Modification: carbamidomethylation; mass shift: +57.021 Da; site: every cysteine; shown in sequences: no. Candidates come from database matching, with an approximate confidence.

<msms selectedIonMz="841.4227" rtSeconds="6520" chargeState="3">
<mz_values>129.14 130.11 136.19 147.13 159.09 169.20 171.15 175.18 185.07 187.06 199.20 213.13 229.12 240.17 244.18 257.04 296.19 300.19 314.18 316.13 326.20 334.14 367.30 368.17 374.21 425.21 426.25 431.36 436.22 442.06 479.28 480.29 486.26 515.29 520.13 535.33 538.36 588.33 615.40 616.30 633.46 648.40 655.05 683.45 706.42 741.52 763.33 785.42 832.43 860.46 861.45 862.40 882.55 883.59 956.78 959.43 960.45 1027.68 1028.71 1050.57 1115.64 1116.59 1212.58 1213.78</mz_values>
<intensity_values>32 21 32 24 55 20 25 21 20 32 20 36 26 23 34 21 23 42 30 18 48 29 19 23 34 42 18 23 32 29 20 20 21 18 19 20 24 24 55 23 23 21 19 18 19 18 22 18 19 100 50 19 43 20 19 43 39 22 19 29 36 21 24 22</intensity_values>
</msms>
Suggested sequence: LGEWFWGFQQQGVVPDIVSMAK
Assignment confidence: 99%
PTMs: none
Calculated monoisotopic mass: 2521.2464 Da
Matched intensity: 34%
Cleavages seen: 13 of 21
Stretches of unproven order: L1-G2, W6-Q11, G12-V13, M20-A21
Peaks accounted for: 129.14 -> y1-H2O | 147.13 -> y1 | 159.09 -> Imm-W | 171.15 -> b2 | 175.18 -> y3^2 | 300.19 -> b3 | 436.22 -> y4 | 486.26 -> b4 | 535.33 -> y5 | 633.46 -> b5 | 648.40 -> y6 | 741.52 -> y14-H2O^2 | 763.33 -> y7 | 860.46 -> y8 | 861.45 -> y8 iso1 | 959.43 -> y9 | 1115.64 -> y11 | 1116.59 -> y11 iso1

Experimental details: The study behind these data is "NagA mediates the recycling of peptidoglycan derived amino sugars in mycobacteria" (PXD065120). The sample originates from Mycolicibacterium smegmatis. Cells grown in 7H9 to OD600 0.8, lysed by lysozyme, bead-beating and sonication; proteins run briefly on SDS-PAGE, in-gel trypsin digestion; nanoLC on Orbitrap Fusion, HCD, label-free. Recorded for this sample: material: whole cells; medium: Middlebrook 7H9; time: mid-exponential phase (OD600 0.8); genotype: wild type. Proteins were proteolysed with trypsin. The experiment used Orbitrap Fusion as its mass spectrometer. Fragment tolerance: 0.5 m/z.